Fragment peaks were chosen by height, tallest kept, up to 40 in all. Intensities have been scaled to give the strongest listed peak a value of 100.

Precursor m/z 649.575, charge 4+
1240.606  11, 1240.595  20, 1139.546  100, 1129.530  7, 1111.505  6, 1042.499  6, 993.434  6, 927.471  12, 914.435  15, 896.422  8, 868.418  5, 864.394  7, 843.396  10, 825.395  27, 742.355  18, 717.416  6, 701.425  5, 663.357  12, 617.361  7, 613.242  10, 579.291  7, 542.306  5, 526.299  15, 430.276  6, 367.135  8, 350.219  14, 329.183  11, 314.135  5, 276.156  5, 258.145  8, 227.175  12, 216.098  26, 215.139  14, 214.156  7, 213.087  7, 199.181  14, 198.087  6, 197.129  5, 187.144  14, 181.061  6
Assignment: IVHGGDYTASQIITPDTYHHLEK
Probability correct: 99%
Molecular formula: C116H175N31O37 | Calculated monoisotopic mass: 2594.2765 Da | Share of listed intensity explained: 83% | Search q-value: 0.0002 | Neutral mass: 2594.271 Da
Marked peaks:
y_2	276.156
y_4	526.299
y_5	663.357
y_7	927.471
y_8	1042.499
y_9	1139.546
y_10	1240.595
b_3	350.219
b_6	579.291
b_7	742.355
b_8	843.396
b_9	914.435
b_11	1129.530
y_2-18	258.145
b_8-18	825.395
b_9-18	896.422
b_11-18	1111.505
internal IT-28	187.144
internal IT-18	197.129
internal SQ-18	198.087
internal II-28	199.181
internal PD	213.087
internal IT	215.139
internal SQ	216.098
internal II	227.175
internal TPD	314.135
internal SQI	329.183
internal HGGD	367.135

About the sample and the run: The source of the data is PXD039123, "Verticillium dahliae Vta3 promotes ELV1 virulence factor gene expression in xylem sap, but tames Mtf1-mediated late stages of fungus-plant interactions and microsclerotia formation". The sample material stems from Verticillium dahliae JR2. Mycelium grown 5 days in potato dextrose medium; protein extraction, GFP-Trap agarose pull-down, chloroform-methanol extraction, trypsin digest with RapiGest, StageTip cleanup; nanoLC-MS/MS on Q Exactive HF (HCD), MaxQuant/Perseus label-free analysis. Experimental condition: strain: JR2; material: mycelium; medium: potato dextrose medium; time: 5 days growth; extract: GFP-Trap pull-down eluate. Digestion protease: trypsin. Which instrument? Q Exactive HF. Peaks come from MaxQuant's processed lists, in which most multiply charged fragments are given as 1+.